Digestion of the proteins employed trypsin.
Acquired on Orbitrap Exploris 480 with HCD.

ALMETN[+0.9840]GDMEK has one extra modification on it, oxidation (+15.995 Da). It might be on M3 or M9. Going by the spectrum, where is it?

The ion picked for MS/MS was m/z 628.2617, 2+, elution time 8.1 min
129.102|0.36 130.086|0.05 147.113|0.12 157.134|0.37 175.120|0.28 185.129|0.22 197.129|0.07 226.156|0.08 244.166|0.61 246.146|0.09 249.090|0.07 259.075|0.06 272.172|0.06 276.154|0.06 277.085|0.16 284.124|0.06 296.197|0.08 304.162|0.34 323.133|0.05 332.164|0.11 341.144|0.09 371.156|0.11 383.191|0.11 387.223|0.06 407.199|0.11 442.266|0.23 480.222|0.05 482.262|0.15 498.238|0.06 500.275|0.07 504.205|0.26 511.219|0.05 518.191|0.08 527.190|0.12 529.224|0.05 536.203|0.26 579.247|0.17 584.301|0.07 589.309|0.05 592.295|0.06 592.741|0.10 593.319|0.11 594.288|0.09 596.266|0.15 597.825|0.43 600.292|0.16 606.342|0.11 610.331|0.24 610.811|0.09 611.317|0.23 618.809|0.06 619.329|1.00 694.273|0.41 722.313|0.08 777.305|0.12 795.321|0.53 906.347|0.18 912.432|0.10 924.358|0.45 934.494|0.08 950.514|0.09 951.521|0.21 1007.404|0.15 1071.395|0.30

The signal assigned to y6+ at 694.273, y7+ at 795.321 and y8+ at 924.358 is compatible with M3 and not with M9. Assigned site M3: ALM[+15.9949]ETN[+0.9840]GDMEK.

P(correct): 0.99
Peaks accounted for: 129.102: y1-H2O+ | 130.086: y1-NH3+ | 147.113: y1+ | 157.134: a2+ | 185.129: b2+ | 276.154: y2+ | 332.164: b3+ | 407.199: y3+ | 504.205: y9-CH4SO++ | 527.190: y9-H2O++ | 536.203: y9++ | 579.247: y5+ | 592.741: y10++ | 596.266: precursor-CH4SO++ | 694.273: y6+ | 777.305: y7-H2O+ | 795.321: y7+ | 906.347: y8-H2O+ | 924.358: y8+ | 1007.404: y9-CH4SO+ | 1071.395: y9+